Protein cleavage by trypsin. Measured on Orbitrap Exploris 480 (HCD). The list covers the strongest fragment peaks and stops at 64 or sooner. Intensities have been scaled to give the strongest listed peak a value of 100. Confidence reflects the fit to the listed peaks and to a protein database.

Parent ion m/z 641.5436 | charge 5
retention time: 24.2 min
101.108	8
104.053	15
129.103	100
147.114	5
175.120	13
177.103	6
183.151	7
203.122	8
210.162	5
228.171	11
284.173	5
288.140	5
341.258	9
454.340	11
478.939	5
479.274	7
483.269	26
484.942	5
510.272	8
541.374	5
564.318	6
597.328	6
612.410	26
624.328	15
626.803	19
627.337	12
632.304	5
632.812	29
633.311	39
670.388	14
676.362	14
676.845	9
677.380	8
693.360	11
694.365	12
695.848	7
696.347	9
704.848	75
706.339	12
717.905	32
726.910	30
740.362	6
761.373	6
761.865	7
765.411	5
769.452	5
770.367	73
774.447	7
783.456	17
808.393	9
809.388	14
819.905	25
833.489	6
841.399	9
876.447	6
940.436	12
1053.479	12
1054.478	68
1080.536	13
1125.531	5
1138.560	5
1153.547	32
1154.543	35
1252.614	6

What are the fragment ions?
147.114 = y(1) +K, 284.173 = y(2) +H, 510.272 = y(4) +PE, 1138.560 = y(9), 1252.614 = y(10) +N, 626.803 = y(10)++, 704.848 = y(12)++ +GV, 770.367 = y(13)++ +M, 819.905 = y(14)++ +V, 876.447 = y(15)++ +I, 228.171 = b(2) +KV, 341.258 = b(3) +I, 454.340 = b(4) +I, 541.374 = b(5) +S, 612.410 = b(6) +A, 726.910 = b(14)++, 484.942 = b(14)+++, 783.456 = b(15)++ +I, 129.103 = y(1)-H2O, 695.848 = y(12)-H2O++, 696.347 = y(12)-NH3++, 761.373 = y(13)-H2O++, 761.865 = y(13)-NH3++, 210.162 = b(2)-H2O, 717.905 = b(14)-H2O++, 774.447 = b(15)-H2O++, 101.108 = a(1), 288.140 = internal VMG, 104.053 = imm M

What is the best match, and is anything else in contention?
KVIISAPGKNEDVTIVMGVNDDELRPEHK (confidence 0.99)
Another precursor seems to contribute: KVNMDEFLER, charge 2, m/z 640.82; its peaks: 175.120 = y(1), 564.318 = y(4), 693.360 = y(5), 808.393 = y(6), 1053.479 = y(8)